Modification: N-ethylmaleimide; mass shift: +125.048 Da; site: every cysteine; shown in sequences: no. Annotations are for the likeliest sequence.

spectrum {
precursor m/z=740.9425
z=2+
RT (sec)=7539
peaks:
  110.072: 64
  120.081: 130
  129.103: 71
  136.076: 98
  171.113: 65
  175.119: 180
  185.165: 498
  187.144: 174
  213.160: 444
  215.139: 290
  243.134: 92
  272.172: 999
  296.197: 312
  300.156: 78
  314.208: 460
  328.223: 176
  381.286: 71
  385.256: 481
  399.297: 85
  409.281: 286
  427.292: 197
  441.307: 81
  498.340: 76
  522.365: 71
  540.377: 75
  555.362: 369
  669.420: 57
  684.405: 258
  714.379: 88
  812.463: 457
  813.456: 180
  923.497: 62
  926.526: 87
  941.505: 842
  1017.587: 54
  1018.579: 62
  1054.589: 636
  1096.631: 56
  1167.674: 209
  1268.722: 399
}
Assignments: 171.113 is int. GI; 175.119 is y_1; 185.165 is a_2; 187.144 is int. TL-CO; 213.160 is b_2; 215.139 is int. TL; 243.134 is int. LE; 272.172 is y_2; 296.197 is b_3-H2O; 300.156 is int. EGI; 314.208 is b_3; 328.223 is int. TLL; 385.256 is y_3; 399.297 is a_4; 409.281 is b_4-H2O; 427.292 is b_4; 498.340 is y_4; 522.365 is b_5-H2O; 540.377 is b_5; 555.362 is y_5; 669.420 is b_6; 684.405 is y_6; 812.463 is y_7; 923.497 is y_8-H2O; 926.526 is b_8; 941.505 is y_8; 1054.589 is y_9; 1096.631 is b_10; 1167.674 is y_10; 1268.722 is y_11
Top hit: LVTLLEQEGIIPR
Posterior probability: 0.99
Competing matches: none
Chemical formula: C67H117N17O20; Precursor mass error: +2.9 ppm; Explained intensity: 90%

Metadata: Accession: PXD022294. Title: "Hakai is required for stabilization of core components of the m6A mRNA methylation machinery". Source organism: Drosophila melanogaster. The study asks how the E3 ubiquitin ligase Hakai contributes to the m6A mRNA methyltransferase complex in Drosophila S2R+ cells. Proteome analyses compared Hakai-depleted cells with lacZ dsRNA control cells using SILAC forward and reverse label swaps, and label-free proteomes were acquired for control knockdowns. Conditions of this sample: strain: S2R+; material: cells; silac mix: Hakai knockdown (heavy) vs lacZ control knockdown (light), forward. Protein digestion was performed with trypsin. Mass spectrometer Q Exactive Plus, fragmentation HCD.